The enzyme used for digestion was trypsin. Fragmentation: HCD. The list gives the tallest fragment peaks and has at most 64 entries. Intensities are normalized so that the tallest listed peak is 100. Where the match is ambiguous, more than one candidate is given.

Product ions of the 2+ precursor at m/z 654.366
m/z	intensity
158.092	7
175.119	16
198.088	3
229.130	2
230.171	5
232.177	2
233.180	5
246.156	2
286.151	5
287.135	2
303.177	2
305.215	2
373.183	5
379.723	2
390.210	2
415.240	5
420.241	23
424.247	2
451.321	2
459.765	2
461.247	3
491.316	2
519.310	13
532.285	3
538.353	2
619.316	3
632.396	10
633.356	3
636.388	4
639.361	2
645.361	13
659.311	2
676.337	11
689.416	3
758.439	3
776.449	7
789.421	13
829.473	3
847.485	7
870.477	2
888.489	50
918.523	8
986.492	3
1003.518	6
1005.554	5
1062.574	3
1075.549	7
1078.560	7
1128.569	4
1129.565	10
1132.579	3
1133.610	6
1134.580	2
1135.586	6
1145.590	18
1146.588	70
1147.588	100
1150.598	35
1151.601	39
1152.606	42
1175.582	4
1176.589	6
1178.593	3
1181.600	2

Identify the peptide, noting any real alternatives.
{"(+304.21)-DVLGSAASGAR": "99%"}

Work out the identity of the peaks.
* 158.09 = y(1)-NH3
* 175.12 = y(1)
* 229.13 = y(2)-NH3
* 246.16 = y(2)
* 286.15 = y(3)-NH3
* 287.14 = internal GSAA
* 303.18 = y(3)
* 305.22 = whole tag
* 373.18 = y(4)-NH3
* 390.21 = y(4)
* 420.24 = b(1)
* 461.25 = y(5)
* 491.32 = a(2)
* 519.31 = b(2)
* 532.29 = y(6)
* 619.32 = y(7)
* 632.40 = b(3)
* 645.36 = prec-H2O²⁺
* 659.31 = y(8)-NH3
* 676.34 = y(8)
* 689.42 = b(4)
* 758.44 = b(5)-H2O
* 776.45 = b(5)
* 789.42 = y(9)
* 829.47 = b(6)-H2O
* 847.49 = b(6)
* 870.48 = y(10)-H2O
* 888.49 = y(10)
* 918.52 = b(7)
* 1005.55 = b(8)
* 1062.57 = b(9)
* 1133.61 = b(10)

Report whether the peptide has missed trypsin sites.
None were missed.